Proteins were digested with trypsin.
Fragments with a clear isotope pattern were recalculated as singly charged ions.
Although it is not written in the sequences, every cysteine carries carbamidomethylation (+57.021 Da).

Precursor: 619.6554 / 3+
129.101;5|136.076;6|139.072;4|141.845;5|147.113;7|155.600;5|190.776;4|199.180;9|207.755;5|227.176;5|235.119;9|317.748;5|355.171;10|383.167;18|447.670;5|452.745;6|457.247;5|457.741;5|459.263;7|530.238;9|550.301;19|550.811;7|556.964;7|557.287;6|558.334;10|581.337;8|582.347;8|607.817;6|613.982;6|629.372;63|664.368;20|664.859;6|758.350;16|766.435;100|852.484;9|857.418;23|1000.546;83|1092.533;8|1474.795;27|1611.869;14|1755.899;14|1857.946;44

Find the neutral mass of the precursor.
That works out to 1855.944 Da: (m/z − 1.00728) × 3.

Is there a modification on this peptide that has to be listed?
No.

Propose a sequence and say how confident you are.
- TSGHFIDVPHHAVNIGR (near certain, 99%)

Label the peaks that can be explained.
m/z 235.119: internal PH
m/z 355.171: a4
m/z 383.167: b4
m/z 459.263: y4
m/z 530.238: b5
m/z 556.964: y15^3
m/z 558.334: y5
m/z 607.817: y11^2
m/z 613.982: parent-17^3
m/z 629.372: y6
m/z 664.368: y12^2
m/z 758.350: b7
m/z 766.435: y7
m/z 857.418: b8
m/z 1000.546: y9
m/z 1474.795: y13
m/z 1611.869: y14
m/z 1755.899: y16